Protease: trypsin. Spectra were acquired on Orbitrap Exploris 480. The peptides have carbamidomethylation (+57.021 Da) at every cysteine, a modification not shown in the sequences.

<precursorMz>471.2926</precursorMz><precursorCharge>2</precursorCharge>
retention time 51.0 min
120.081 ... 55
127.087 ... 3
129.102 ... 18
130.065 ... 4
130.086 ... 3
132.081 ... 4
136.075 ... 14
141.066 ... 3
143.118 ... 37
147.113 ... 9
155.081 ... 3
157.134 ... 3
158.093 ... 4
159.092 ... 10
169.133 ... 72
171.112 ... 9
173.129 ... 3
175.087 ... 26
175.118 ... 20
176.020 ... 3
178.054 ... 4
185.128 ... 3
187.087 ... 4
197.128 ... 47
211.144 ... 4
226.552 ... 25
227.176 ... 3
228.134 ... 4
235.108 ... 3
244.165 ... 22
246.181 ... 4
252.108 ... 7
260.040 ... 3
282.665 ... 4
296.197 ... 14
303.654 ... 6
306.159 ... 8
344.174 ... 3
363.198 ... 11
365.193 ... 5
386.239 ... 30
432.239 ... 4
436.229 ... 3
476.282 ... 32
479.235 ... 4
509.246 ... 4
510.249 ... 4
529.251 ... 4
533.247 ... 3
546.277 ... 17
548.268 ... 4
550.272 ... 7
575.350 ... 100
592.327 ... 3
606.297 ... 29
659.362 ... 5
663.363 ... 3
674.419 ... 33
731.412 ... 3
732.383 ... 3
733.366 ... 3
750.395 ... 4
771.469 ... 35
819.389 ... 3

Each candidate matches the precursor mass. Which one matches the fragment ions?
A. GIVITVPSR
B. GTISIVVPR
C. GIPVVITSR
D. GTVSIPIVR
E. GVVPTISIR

C

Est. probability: 99%
Fragment matches: 175.118 = y1; 363.198 = y3; 476.282 = y4; 575.350 = y5; 674.419 = y6; 771.469 = y7; 386.239 = y7++; 171.112 = b2; 158.093 = y1-NH3; 143.118 = a2; 296.197 = internal PVV
Apparently also in the isolation window: INHNLSALNAWR, charge 3, m/z 470.25; its peaks: 228.134 = b2; 365.193 = b3; 479.235 = b4; 546.277 = y4; 659.362 = y5